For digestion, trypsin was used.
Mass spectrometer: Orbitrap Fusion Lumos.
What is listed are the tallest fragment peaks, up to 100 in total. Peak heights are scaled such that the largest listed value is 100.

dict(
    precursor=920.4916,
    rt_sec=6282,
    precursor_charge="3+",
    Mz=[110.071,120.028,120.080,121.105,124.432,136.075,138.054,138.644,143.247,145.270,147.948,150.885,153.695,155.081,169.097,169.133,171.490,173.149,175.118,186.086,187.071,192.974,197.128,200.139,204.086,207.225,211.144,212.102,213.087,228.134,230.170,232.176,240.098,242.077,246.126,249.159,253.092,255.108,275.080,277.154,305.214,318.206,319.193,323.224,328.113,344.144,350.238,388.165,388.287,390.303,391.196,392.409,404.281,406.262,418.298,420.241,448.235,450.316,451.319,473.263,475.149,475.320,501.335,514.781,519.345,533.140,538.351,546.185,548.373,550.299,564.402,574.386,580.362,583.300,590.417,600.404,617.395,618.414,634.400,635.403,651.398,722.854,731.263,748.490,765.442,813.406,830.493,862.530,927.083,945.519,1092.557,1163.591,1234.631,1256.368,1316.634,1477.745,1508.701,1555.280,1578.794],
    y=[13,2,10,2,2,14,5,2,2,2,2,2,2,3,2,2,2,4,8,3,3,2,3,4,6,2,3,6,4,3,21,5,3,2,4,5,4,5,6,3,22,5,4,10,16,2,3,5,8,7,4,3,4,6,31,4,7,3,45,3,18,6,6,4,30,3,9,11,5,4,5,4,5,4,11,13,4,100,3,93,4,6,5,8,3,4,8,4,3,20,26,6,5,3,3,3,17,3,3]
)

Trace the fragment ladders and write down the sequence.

The uncharged mass of the precursor at m/z 920.4916 (3+) is 2758.453 Da.

y ladder from the C-terminus, baseline water + proton = 19.018:
y1 451.319: +432.301 = K(+304.21)
y2 538.351: +87.032 = S
y3 635.403: +97.052 = P
y4 748.490: +113.087 = L/I
y5 862.530: +114.040 = N
Last y -> MH+ (whole peptide): 1896.93 = a stretch that the mass alone does not identify

b series, N-terminal end first, starting from the mass of a proton (1.007):
b1 418.298: +417.291 = L/I with the terminal +304.21
b2 519.345: +101.047 = T
b3 618.414: +99.069 = V
b5 830.493: +212.079 = a mass that would fit D + P
b6 945.519: +115.026 = D
b7 1092.557: +147.038 = M(+15.99)
b8 1163.591: +71.034 = A
b9 1234.631: +71.040 = A
b11 1508.701: +274.070 = a mass that would fit C(+57.02) + N

b 1508.701 plus y 862.530 differs from the neutral mass plus two protons by 389.24 = a stretch that the mass alone does not identify

Result: [+304.2071]-LTV{212.079}DM[+15.9949]AA{274.070}{389.24}NLPSK[+304.2071], incomplete where a mass is shown. Any L could be I.

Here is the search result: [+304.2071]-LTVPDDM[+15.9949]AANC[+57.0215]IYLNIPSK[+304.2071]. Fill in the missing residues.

The gap of 212.079 is PD, calculated 212.080.
The gap of 274.070 is NC[+57.0215], calculated 274.074.
The gap of 389.24 is IYL, calculated 389.231.
Calculated mass 2758.453 Da; observed 2758.453 Da.

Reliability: 0.99
Identified fragments:
136.075 immonium Y
169.133 internal-VP-CO
186.086 internal-AN
197.128 internal-VP
200.139 internal-LN-CO
211.144 internal-IP
213.087 internal-PD
228.134 internal-LN
249.159 internal-IY-CO
275.080 internal-NC[+57.0215]
277.154 internal-IY
305.214 cleaved tag
318.206 y3^2
328.113 internal-PDD
388.165 internal-NC[+57.0215]I
390.303 a1
391.196 internal-YLN
418.298 b1
451.319 y1
475.149 internal-PDDM[+15.9949]
501.335 b2-H2O
519.345 b2
538.351 y2
546.185 internal-PDDM[+15.9949]A
590.417 a3
600.404 b3-H2O
617.395 y3-H2O
618.414 b3
635.403 y3
748.490 y4
830.493 b5
862.530 y5
945.519 b6
1092.557 b7
1163.591 b8
1234.631 b9
1508.701 b11